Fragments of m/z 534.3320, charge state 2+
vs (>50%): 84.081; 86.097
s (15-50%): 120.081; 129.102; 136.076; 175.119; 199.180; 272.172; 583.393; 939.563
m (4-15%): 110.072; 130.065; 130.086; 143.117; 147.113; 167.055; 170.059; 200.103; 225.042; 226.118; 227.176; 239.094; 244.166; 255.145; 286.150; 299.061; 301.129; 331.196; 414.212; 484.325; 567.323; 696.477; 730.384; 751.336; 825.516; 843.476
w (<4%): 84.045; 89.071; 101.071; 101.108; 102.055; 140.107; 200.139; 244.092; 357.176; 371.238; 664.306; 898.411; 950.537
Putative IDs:
- KNELVLVPR (prob. 99%)
Mods: none
Backbone bonds with an ion: 8 of 8
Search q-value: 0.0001
Measured neutral mass: 1066.649 Da
Stretches of unproven order: none
Fragment annotation: E-H2O immonium 84.045 | K-NH3 immonium 84.081 | L/I immonium 86.097 | a1 101.108 | E immonium 102.055 | y1 175.119 | b2-NH3 226.118 | y2-NH3 255.145 | y2 272.172 | internal NEL 357.176 | y3 371.238 | y4 484.325 | y5 583.393 | y6 696.477 | y7 825.516 | y8 939.563

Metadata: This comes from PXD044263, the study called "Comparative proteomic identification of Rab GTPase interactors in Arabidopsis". Sample: Arabidopsis thaliana. Conditions of this sample: strain: Col-0; material: roots; treatment: naphthyl acetic acid; dose: 5 µM; time: 3 days after treatment (17 days growth); medium: 0.3x Murashige and Skoog, 1% sucrose, liquid; extract: anti-GFP co-immunoprecipitation of crosslinked microsomes. Enzyme used for proteolysis: trypsin. Acquisition was done on Q Exactive.